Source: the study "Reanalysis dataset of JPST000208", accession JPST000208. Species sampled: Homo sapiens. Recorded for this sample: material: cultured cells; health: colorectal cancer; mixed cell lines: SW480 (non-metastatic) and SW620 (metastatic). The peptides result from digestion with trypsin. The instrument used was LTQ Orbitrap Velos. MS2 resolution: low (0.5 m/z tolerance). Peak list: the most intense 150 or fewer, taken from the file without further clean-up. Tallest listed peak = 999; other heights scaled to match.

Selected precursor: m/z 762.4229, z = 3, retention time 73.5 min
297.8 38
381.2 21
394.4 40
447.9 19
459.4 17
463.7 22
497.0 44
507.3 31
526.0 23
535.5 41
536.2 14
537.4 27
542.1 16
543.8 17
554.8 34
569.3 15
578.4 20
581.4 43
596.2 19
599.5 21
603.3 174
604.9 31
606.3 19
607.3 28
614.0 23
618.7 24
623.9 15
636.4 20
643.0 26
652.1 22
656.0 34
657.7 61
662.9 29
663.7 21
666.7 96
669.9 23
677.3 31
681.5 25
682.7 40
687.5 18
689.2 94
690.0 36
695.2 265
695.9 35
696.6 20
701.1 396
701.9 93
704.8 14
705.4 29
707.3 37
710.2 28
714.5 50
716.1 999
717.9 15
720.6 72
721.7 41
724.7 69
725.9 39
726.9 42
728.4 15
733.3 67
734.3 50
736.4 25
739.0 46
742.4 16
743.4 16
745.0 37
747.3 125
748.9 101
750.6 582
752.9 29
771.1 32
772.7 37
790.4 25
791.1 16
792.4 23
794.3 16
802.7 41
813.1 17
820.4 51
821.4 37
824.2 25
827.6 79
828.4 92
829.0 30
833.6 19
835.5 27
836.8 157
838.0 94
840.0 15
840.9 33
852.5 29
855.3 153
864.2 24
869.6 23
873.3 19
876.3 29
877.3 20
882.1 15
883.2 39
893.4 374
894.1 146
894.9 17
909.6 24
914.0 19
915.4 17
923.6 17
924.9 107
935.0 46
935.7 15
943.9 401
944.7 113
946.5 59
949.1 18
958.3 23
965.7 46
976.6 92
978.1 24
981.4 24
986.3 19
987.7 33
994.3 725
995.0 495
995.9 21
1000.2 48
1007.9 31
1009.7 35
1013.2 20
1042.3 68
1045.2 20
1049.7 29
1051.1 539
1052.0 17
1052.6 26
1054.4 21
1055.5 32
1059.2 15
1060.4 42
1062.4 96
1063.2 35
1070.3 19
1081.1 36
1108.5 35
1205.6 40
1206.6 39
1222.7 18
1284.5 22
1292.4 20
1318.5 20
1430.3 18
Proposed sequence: ALLTTNQLPQPDVFPLFKDK - 0.90
Formula: C107H169N25O30
Intensity explained: 42%
Bond coverage: 10 of 19
From protein: Protein AATF (AATF, Q9NY61)
Protein positions: 247-266
Fragment assignments:
747.3 y6
1108.5 y9
1205.6 y10
603.3 y10^2
716.1 y12^2
836.8 y14^2
893.4 y15^2
943.9 y16^2
994.3 y17^2
1051.1 y18^2
701.1 y18^3
855.3 b8
1292.4 b12
1062.4 b10-H2O
1063.2 b10-H2O isotope